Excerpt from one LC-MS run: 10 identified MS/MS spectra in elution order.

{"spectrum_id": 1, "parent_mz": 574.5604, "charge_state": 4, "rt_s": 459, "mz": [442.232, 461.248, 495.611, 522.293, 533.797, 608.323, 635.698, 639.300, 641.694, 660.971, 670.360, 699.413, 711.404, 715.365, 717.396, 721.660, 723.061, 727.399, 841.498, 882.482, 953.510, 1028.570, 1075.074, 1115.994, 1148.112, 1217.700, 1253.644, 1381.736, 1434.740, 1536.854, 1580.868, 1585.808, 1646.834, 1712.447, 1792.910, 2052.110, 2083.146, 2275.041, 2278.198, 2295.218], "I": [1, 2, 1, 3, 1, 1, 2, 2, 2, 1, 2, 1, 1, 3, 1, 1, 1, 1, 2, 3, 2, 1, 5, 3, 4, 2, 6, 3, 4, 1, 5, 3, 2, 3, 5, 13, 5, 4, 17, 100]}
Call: PKRKAEGDAKGDKAKVKDEPQ - probable, 90%
PTMs: none
Chemical formula: C97H167N31O33
Source protein: Non-histone chromosomal protein HMG-17 (ENSRNOG00000068549, A0A8I6AC51)
Peak annotations: {"2295.218": "prec", "2052.110": "b(19)", "1253.644": "b(12)", "1075.074": "b(20)++", "1580.868": "b(15)", "1148.112": "prec++", "1434.740": "b(14)-H2O", "715.365": "y(6)", "1381.736": "b(13)", "882.482": "b(8)", "1585.808": "y(15)", "953.510": "b(9)", "461.248": "b(13)+++", "641.694": "b(18)+++"}

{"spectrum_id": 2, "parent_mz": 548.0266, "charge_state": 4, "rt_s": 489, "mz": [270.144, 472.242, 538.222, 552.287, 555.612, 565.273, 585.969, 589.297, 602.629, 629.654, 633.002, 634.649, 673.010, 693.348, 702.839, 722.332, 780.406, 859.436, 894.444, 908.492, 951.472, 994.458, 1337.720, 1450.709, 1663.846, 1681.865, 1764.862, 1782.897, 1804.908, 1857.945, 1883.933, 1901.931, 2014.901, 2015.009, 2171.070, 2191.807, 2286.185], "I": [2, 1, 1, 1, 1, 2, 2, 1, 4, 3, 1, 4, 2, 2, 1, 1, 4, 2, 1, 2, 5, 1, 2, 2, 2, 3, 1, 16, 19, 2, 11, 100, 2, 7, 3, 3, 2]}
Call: SSLPSENHKETAKSKSKETT - probable, 90%
PTMs: none
Chemical formula: C90H153N27O36
Source protein: Mitochondrial import receptor subunit TOM34 (Tomm34, Q3KRD5)
Peak annotations: {"1901.931": "y(17)", "1804.908": "y(16)", "1883.933": "y(17)-H2O", "2015.009": "y(18)", "951.472": "y(17)++", "780.406": "y(7)", "634.649": "y(17)+++", "908.492": "y(8)", "1337.720": "y(12)", "859.436": "y(15)++", "565.273": "y(5)", "270.144": "b(3)-H2O", "693.348": "y(6)", "894.444": "y(16)-NH3++", "472.242": "b(5)"}

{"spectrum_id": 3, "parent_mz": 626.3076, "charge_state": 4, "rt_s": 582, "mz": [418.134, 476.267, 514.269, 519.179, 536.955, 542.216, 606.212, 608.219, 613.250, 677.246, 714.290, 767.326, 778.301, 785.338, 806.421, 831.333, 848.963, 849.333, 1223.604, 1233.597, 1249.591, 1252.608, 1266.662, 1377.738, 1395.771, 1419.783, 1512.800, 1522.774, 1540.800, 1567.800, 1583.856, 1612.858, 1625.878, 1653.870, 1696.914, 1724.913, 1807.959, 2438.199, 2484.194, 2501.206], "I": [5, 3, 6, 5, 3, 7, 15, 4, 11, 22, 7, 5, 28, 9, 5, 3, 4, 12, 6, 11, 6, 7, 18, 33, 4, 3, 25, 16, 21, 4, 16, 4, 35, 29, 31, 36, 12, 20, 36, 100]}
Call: SQKRPSQRHGSKYLATASTM[Oxidation]DH - probable, 90%
PTMs: oxidation on M20
Chemical formula: C103H168N36O35S
Source protein: Myelin basic protein (Mbp, P02688)
Peak annotations: {"1724.913": "b(15)", "1625.878": "a(14)", "1377.738": "b(12)", "1696.914": "a(15)", "1653.870": "b(14)", "778.301": "y(7)", "1512.800": "a(13)", "677.246": "y(6)", "1540.800": "b(13)", "1522.774": "b(13)-H2O", "606.212": "y(5)", "1807.959": "b(16)-H2O", "849.333": "y(8)", "613.250": "y(6)-CH4SO", "785.338": "y(8)-CH4SO", "714.290": "y(7)-CH4SO", "542.216": "y(5)-CH4SO", "514.269": "b(13)+++", "519.179": "y(4)", "418.134": "y(3)", "831.333": "y(8)-H2O"}

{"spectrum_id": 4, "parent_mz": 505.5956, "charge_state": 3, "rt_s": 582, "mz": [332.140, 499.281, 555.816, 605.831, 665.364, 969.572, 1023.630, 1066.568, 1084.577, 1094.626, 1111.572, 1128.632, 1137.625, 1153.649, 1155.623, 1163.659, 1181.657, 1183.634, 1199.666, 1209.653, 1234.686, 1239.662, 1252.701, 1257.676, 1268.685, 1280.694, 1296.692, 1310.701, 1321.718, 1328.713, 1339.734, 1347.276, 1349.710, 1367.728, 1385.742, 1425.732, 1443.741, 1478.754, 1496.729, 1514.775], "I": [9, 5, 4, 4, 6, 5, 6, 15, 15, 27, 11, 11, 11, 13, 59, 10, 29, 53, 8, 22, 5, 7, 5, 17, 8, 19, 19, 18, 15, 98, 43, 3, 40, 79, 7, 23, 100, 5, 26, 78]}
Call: ADAEVARRKSVPSE - confident, 99%
PTMs: none
Chemical formula: C62H107N21O23
Source protein: Microtubule-associated protein 2 (Map2, P15146)
Peak annotations: {"1443.741": "y(13)", "1328.713": "y(12)", "1367.728": "b(13)", "1514.775": "prec", "1183.634": "b(11)", "1339.734": "a(13)", "1349.710": "b(13)-H2O", "1425.732": "y(13)-H2O", "1280.694": "b(12)", "1310.701": "y(12)-H2O", "1257.676": "y(11)", "1066.568": "b(10)-H2O", "1084.577": "b(10)", "1128.632": "y(10)", "332.140": "y(3)", "1239.662": "y(11)-H2O", "499.281": "b(9)++", "1252.701": "a(12)", "555.816": "y(10)-H2O++"}

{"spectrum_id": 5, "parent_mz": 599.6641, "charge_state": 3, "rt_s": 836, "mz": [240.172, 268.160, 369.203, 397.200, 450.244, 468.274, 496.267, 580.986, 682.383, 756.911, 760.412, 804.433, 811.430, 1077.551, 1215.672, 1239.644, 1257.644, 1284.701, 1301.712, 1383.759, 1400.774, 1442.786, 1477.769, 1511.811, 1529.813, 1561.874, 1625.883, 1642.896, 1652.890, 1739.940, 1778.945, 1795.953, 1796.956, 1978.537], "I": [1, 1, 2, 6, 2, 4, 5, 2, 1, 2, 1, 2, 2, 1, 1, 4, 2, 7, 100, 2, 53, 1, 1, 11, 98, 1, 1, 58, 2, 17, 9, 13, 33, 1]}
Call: GPIEVPVVRTEERKTS - probable, 90%
PTMs: none
Chemical formula: C77H133N23O26
Source protein: Cysteine-rich protein 2 (Crip2, P36201)
Peak annotations: {"1301.712": "y(11)", "1529.813": "y(13)", "1642.896": "y(14)", "1400.774": "y(12)", "1796.956": "prec", "1739.940": "y(15)", "1511.811": "y(13)-H2O", "1284.701": "y(11)-NH3", "397.200": "b(4)", "496.267": "b(5)", "468.274": "a(5)", "1383.759": "y(12)-NH3", "369.203": "a(4)", "756.911": "y(13)-NH3++", "1625.883": "y(14)-NH3", "682.383": "internal-PVVRTE", "268.160": "b(3)", "240.172": "a(3)"}

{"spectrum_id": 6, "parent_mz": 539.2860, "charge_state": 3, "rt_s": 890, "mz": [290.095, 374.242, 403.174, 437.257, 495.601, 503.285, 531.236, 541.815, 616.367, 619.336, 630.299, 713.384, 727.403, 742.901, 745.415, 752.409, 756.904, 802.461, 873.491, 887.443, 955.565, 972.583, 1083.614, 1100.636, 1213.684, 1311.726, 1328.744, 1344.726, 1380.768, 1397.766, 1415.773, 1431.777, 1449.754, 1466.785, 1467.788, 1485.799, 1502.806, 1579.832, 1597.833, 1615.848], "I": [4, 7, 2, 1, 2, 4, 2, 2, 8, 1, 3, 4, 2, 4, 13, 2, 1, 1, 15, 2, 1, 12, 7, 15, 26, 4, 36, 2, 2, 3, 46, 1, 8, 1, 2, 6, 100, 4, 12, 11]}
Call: [Acetyl]-ASSDIQVKELEKRA - confident, 99%
PTMs: acetylation on the N-terminus
Chemical formula: C68H118N20O25
Peak annotations: {"1502.806": "y(13)", "1415.773": "y(12)", "1328.744": "y(11)", "1213.684": "y(10)", "873.491": "y(7)", "1100.636": "y(9)", "745.415": "y(6)", "972.583": "y(8)", "1615.848": "prec", "616.367": "y(5)", "1083.614": "y(9)-NH3", "374.242": "y(3)", "1485.799": "y(13)-NH3", "742.901": "y(13)-H2O++", "1311.726": "y(11)-NH3", "503.285": "y(4)", "290.095": "internal-SSD", "1397.766": "y(12)-H2O", "541.815": "y(9)-H2O++", "403.174": "internal-SSDI", "727.403": "y(6)-H2O", "437.257": "y(7)++", "955.565": "y(8)-NH3"}

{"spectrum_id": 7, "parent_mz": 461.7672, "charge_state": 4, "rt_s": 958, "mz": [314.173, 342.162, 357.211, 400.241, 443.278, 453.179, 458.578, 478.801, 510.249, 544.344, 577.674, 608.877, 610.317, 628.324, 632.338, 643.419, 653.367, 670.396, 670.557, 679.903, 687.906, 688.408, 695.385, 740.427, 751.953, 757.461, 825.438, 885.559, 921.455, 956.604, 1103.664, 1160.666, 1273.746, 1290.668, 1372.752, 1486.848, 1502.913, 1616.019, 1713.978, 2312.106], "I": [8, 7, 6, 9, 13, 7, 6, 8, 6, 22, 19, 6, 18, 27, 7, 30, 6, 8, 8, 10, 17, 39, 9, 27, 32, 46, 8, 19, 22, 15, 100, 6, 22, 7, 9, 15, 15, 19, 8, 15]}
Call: [Acetyl]-ADIKTGIFAKNVQKRL - confident, 99%
PTMs: acetylation on the N-terminus
Chemical formula: C83H142N24O23
Peak annotations: {"1103.664": "y(9)", "757.461": "y(6)", "751.953": "y(13)++", "643.419": "y(5)", "628.324": "b(6)", "740.427": "y(6)-NH3", "544.344": "y(4)", "1273.746": "y(11)", "885.559": "y(7)", "577.674": "y(15)+++", "1616.019": "y(14)", "610.317": "b(6)-H2O", "687.906": "y(12)++", "956.604": "y(8)", "1502.913": "y(13)", "443.278": "y(7)++", "314.173": "a(3)", "1713.978": "y(15)-NH3", "478.801": "y(8)++", "342.162": "b(3)", "608.877": "y(10)++", "357.211": "internal-DIK"}

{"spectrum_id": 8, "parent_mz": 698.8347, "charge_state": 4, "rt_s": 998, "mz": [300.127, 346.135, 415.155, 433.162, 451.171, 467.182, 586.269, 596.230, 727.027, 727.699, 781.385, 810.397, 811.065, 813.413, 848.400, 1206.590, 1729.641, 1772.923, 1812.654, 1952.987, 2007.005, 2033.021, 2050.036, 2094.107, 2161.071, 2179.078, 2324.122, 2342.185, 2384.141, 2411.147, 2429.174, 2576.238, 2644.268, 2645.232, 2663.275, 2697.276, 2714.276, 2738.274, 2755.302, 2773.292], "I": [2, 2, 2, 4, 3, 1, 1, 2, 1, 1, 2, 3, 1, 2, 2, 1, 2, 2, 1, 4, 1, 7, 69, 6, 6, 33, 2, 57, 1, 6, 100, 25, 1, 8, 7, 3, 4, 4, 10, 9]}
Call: [Acetyl]-SSFSYEPYFSTSYKRRYVETPR - probable, 90%
PTMs: acetylation on the N-terminus
Chemical formula: C128H182N32O39
Source protein: Neurofilament light polypeptide (Nefl, P19527)
Peak annotations: {"2429.174": "y(19)", "2050.036": "y(16)", "2179.078": "y(17)", "2576.238": "y(20)", "2033.021": "y(16)-NH3", "2663.275": "y(21)", "2161.071": "y(17)-H2O", "2411.147": "y(19)-H2O", "1952.987": "y(15)", "810.397": "y(19)+++", "346.135": "b(3)-H2O", "813.413": "y(13)-NH3++", "596.230": "b(5)-H2O", "2324.122": "y(18)-H2O", "781.385": "y(18)+++", "727.027": "y(17)+++"}

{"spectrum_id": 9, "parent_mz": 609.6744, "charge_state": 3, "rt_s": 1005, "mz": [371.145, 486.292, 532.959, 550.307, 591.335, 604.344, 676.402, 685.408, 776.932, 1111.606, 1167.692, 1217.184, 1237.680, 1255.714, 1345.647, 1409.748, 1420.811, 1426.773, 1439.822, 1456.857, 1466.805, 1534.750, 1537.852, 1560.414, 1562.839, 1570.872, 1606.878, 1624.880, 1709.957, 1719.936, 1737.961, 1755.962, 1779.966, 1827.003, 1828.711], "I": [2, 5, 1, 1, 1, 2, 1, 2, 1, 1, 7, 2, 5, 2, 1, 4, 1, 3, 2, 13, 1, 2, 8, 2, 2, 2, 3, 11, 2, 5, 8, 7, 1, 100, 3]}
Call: APSDPRLRQFLQKSLA - probable, 90%
PTMs: none
Chemical formula: C81H135N25O23
Source protein: Somatostatin (Sst, P60042)
Peak annotations: {"1827.003": "prec", "1456.857": "y(12)", "1624.880": "b(14)", "1537.852": "b(13)", "1737.961": "b(15)", "1755.962": "y(15)", "1719.936": "b(15)-H2O", "1409.748": "b(12)", "1606.878": "b(14)-H2O", "1709.957": "a(15)", "1439.822": "y(12)-NH3", "371.145": "b(4)"}

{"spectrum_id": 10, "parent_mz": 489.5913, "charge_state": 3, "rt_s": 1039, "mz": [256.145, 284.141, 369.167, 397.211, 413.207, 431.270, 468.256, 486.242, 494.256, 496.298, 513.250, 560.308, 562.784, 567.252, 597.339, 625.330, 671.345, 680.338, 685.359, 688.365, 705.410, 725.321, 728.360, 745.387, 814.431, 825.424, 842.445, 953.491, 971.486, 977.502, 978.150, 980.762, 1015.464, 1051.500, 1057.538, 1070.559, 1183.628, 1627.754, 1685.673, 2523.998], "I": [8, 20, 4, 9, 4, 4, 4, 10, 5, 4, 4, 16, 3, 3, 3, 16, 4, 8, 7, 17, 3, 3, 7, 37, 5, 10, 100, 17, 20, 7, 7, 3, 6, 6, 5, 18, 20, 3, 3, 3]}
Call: PWIVEPGQEAKRG - confident, 99%
PTMs: none
Chemical formula: C66H103N19O19
Source protein: Ankyrin repeat and sterile alpha motif domain-containing protein 1B (Anks1b, P0C6S7)
Peak annotations: {"842.445": "y(8)", "745.387": "y(7)", "1183.628": "y(11)", "971.486": "y(9)", "284.141": "b(2)", "1070.559": "y(10)", "953.491": "y(9)-H2O", "688.365": "y(6)", "560.308": "y(5)", "625.330": "b(5)", "825.424": "y(8)-NH3", "486.242": "y(9)++", "397.211": "b(3)", "256.145": "a(2)", "685.359": "y(12)++", "728.360": "y(7)-NH3", "431.270": "y(4)", "413.207": "y(8)-NH3++", "671.345": "y(6)-NH3", "496.298": "b(4)", "597.339": "a(5)"}

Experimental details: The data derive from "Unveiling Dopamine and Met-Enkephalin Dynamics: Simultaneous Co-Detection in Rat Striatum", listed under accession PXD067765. Derived from Rattus norvegicus. Sample conditions: material: striatal slice releasate; extract: C18 microbead capture. Sample preparation did not include digestion with a protease. The instrument used was timsTOF Pro 2.